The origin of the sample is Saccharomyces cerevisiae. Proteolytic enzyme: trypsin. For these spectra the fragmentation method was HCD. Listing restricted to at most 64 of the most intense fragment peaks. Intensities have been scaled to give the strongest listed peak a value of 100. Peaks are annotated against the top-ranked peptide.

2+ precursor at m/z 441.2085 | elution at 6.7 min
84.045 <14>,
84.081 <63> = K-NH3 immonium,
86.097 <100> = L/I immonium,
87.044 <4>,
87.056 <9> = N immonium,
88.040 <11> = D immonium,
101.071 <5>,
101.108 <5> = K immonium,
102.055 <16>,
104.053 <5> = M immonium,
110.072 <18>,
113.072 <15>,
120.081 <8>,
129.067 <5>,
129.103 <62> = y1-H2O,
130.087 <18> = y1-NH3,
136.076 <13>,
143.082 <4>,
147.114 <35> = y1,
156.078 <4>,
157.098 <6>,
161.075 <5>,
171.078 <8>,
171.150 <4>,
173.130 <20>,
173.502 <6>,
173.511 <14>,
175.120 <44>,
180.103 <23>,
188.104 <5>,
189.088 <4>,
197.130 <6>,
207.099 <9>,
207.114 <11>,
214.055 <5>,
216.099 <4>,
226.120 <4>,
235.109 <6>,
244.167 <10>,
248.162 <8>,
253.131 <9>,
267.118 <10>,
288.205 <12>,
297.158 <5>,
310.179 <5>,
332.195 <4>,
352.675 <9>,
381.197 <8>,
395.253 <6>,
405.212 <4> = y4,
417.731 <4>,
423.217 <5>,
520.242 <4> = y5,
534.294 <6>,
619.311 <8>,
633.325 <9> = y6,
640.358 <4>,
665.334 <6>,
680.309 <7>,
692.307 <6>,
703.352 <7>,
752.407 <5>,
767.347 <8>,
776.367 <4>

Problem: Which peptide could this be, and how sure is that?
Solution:
- TM(+15.99)IDSGNK - 99%